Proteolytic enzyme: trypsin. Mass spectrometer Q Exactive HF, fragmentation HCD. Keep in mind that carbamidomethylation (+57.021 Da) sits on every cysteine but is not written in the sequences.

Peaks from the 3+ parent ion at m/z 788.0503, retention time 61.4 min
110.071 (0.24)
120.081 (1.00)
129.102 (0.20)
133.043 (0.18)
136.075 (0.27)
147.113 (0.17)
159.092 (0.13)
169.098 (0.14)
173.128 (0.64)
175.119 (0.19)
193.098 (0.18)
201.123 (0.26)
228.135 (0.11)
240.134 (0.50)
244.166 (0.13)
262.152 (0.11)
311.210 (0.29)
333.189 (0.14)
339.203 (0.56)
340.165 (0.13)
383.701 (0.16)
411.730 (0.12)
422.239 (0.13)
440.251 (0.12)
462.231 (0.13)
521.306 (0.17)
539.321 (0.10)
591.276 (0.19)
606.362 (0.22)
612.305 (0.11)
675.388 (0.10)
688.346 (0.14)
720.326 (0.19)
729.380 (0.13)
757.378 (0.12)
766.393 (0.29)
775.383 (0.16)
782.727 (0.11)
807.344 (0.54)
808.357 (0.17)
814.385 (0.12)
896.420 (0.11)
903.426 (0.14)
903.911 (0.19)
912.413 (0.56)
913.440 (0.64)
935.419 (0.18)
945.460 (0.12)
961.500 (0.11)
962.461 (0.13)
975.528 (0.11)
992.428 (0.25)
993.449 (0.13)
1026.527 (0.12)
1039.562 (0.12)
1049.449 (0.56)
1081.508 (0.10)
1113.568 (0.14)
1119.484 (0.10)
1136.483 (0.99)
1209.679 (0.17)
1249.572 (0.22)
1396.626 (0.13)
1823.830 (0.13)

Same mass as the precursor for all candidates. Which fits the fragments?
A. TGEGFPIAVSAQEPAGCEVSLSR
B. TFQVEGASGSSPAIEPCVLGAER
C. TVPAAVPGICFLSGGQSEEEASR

Chosen: C (TVPAAVPGICFLSGGQSEEEASR). Looking at matched b and y ions, we get 2 for A, 1 for B and 20 for C.

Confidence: 99%
Assignments: [(120.081, "imm F"), (133.043, "imm C(cam)"), (169.098, "internal-PA"), (173.128, "a2"), (175.119, "y1"), (201.123, "b2"), (240.134, "internal-PAA"), (262.152, "y2"), (333.189, "y3"), (339.203, "internal-VPAA"), (422.239, "b5-H2O"), (440.251, "b5"), (462.231, "y4"), (521.306, "b6-H2O"), (539.321, "b6"), (591.276, "y5"), (675.388, "b8-H2O"), (688.346, "internal-PGICFL"), (720.326, "y6"), (807.344, "y7"), (903.426, "y17-H2O++"), (903.911, "y17-NH3++"), (912.413, "y17++"), (935.419, "y8"), (992.428, "y9"), (1049.449, "y10"), (1081.508, "y21++"), (1113.568, "b11"), (1136.483, "y11"), (1249.572, "y12"), (1396.626, "y13"), (1823.830, "y17")]